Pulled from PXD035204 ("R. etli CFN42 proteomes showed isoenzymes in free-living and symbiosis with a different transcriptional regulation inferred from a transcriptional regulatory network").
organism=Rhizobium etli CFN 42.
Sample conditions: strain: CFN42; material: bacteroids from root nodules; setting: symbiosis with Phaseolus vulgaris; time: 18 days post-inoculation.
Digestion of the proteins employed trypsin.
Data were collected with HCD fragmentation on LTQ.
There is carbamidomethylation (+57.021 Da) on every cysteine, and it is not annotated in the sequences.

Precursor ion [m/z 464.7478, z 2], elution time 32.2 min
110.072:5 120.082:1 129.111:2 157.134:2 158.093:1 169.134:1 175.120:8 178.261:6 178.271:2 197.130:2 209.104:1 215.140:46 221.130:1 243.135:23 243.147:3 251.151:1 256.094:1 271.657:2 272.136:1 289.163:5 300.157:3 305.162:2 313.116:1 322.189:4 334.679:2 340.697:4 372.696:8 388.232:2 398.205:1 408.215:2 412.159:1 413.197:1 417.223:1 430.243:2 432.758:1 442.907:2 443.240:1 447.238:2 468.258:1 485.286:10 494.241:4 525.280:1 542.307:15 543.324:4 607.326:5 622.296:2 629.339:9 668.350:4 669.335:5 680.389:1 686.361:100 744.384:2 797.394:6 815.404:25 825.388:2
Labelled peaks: 175.120 -> y1+, 289.163 -> y2+, 388.232 -> y3+, 485.286 -> y4+, 243.147 -> y4++, 542.307 -> y5+, 271.657 -> y5++, 629.339 -> y6+, 686.361 -> y7+, 815.404 -> y8+, 243.135 -> b2+, 300.157 -> b3+, 158.093 -> y1-NH3+, 272.136 -> y2-NH3+, 468.258 -> y4-NH3+, 525.280 -> y5-NH3+, 668.350 -> y7-H2O+, 669.335 -> y7-NH3+, 334.679 -> y7-H2O++, 797.394 -> y8-H2O+, 215.140 -> a2+, 169.134 -> int PV-CO, 197.130 -> int PV
Candidate sequences:
1. LEGSGPVNR (prob. 99%)
Molecular formula: C38H65N13O14
Theoretical neutral mass: 927.4774 Da
Mass error: +3.9 ppm
From protein: Oxidoreductase protein (RHE_CH03788, Q2K3Q0)
Location: 215-223
Taxon: Rhizobium etli